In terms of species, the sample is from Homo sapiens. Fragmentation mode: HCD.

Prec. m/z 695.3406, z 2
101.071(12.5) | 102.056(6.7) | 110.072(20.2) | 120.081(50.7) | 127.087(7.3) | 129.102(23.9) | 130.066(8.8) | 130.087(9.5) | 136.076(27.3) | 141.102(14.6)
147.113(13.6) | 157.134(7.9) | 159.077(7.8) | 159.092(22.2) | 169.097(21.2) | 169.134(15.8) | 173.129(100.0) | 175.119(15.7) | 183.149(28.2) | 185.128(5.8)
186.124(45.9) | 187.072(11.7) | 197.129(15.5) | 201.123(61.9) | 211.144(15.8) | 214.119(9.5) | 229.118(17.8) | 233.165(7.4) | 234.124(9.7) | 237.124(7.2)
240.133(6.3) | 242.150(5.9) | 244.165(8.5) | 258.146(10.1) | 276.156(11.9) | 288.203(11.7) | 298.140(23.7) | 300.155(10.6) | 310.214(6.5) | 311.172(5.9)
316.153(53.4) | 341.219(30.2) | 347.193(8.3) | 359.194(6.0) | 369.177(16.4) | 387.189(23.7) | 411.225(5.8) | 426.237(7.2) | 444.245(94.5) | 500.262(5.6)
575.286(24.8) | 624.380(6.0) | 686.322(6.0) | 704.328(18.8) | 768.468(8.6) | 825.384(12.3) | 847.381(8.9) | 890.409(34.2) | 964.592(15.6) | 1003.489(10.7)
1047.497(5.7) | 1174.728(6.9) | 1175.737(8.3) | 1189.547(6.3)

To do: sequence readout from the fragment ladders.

The neutral mass of the precursor (m/z 695.3406, 2+) is 1388.667 Da.

Here is the y series, read from the C-terminus and starting from water plus a proton (19.018):
y1 147.113: +128.095 = K
y2 276.156: +129.043 = E
y3 347.193: +71.037 = A
y4 444.245: +97.052 = P
y5 575.286: +131.041 = M
y6 704.328: +129.042 = E
y7 890.409: +186.081 = W
y8 1003.489: +113.080 = L/I
y10 1189.547: +186.058 = a gap (could be A + D, or E + G, in either order)
MH+ exceeds the last y ion by 200.13, corresponding to a gap (could be L/I + S, or T + V, in either order)

b ions in order from the N-terminus, measured from a proton (1.007):
b2 201.123: +200.116 = a gap (could be L/I + S, or T + V, in either order)
b3 316.153: +115.030 = D
b4 387.189: +71.036 = A

Result: [200.116]DALWEMPAEK, incomplete where a mass is shown. Mass does not tell L from I, so L stands for either.

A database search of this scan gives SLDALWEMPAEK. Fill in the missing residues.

The gap of 200.116 is SL, calculated 200.116.
Calculated mass 1388.665 Da; observed 1388.667 Da.

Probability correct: 0.99
Peak labels: 102.056 is immonium E, 129.102 is y1-H2O, 130.087 is y1-NH3, 141.102 is int PA-CO, 147.113 is y1, 157.134 is int AL-CO, 159.077 is int DA-CO, 159.092 is immonium W, 169.097 is int PA, 173.129 is a2, 185.128 is int AL, 187.072 is int DA, 201.123 is b2, 229.118 is int LD, 258.146 is y2-H2O, 276.156 is y2, 298.140 is b3-H2O, 300.155 is int LDA, 316.153 is b3, 347.193 is y3, 359.194 is a4, 369.177 is b4-H2O, 387.189 is b4, 426.237 is y4-H2O, 444.245 is y4, 575.286 is y5, 704.328 is y6, 890.409 is y7, 1003.489 is y8, 1189.547 is y10